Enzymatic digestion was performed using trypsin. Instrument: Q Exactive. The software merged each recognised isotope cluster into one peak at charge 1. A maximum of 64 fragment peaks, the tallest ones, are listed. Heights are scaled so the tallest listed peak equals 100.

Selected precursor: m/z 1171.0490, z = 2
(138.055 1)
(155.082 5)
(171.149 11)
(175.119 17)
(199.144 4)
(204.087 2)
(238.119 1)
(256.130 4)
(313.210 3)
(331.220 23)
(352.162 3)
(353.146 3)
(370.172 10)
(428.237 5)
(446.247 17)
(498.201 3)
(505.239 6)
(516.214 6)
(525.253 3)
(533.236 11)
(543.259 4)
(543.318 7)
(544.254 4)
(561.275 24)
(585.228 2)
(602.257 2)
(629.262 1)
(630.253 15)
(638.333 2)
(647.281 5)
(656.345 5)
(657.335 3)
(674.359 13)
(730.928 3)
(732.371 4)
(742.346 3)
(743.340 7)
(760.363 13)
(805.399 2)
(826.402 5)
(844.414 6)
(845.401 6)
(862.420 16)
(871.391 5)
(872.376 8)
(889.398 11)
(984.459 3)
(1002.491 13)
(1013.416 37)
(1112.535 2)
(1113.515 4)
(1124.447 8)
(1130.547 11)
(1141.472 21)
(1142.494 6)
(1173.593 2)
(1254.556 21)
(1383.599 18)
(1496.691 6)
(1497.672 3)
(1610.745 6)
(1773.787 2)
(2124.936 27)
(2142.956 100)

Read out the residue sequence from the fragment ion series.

Neutral mass 2340.083 Da (precursor m/z 1171.0490, 2+).

The y ladder begins at 19.018 (water plus a proton) and is read from the C-terminus:
y1 175.119: +156.101 = R
y2 331.220: +156.101 = R
y3 446.247: +115.027 = D
y4 561.275: +115.028 = D
y5 674.359: +113.084 = L/I
y6 805.399: +131.040 = M
y7 862.420: +57.021 = G
y8 1013.416: +150.996 = C(+47.98)
y9 1141.472: +128.056 = Q
y10 1254.556: +113.084 = L/I
y11 1383.599: +129.043 = E
y12 1496.691: +113.092 = L/I
y14 1773.787: +277.096 = maybe N + Y; order not shown
y(n) 2142.956: +369.169 = an open gap
MH+ exceeds the last y ion by 198.13, corresponding to a mass that would fit V + V

Result: <198.13><369.169><277.096>LELQC(triox)GMLDDRR, incomplete where a mass is shown. I and L are not distinguished.

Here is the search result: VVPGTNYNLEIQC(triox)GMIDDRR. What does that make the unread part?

198.13 = VV (calculated 198.137)
369.169 = PGTN (calculated 369.165)
277.096 = YN (calculated 277.106)
Its calculated mass is 2340.084 Da, and the precursor gives 2340.083.

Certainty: very likely, 90%
Annotation: int(PG) (155.082), a2 (171.149), y1 (175.119), b2 (199.144), int(PGT-18) (238.119), int(PGT) (256.130), y2-18 (313.210), y2 (331.220), int(PGTN) (370.172), y3-18 (428.237), y3 (446.247), int(NYNL) (505.239), int(PGTNY) (533.236), y4-18 (543.259), y4 (561.275), int(PGTNYN) (647.281), y5-18 (656.345), y5-17 (657.335), y5 (674.359), y6 (805.399), y7-18 (844.414), y7 (862.420), y8 (1013.416), y9-17 (1124.447), y9 (1141.472), y10 (1254.556), y11 (1383.599), y12 (1496.691), y14 (1773.787), y18-18 (2124.936), y18 (2142.956)